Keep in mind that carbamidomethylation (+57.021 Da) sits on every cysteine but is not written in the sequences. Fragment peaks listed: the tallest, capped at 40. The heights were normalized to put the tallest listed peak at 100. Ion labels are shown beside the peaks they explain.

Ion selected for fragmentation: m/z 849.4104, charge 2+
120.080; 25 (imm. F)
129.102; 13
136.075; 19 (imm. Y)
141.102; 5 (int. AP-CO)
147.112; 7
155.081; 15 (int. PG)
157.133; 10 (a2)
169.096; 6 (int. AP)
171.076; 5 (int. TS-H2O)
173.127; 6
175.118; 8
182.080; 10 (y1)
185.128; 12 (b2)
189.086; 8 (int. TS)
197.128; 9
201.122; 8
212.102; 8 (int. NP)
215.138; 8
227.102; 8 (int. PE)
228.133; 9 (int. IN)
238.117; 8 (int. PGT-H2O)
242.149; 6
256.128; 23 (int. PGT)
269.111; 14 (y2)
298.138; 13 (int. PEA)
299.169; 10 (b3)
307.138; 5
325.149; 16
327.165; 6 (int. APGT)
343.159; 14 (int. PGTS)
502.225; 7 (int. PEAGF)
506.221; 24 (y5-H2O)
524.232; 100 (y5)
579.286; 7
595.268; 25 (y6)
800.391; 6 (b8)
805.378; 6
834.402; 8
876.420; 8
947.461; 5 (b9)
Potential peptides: {"AINPEAGFFGVAPGTSY": "99%"}
Mods: none
Calculated mass: 1696.8097 Da
Matched intensity: 78%
Bonds covered: 8 of 16
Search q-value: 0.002
Measured neutral mass: 1696.806 Da
Specificity: one end was not made by the enzyme
Residues whose order the peaks leave open: A1-I2, P4-F8, G10-V11, P13-T15

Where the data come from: Proteins were proteolysed with trypsin. The mass spectrometer used was Q Exactive Plus, with HCD as the fragmentation method.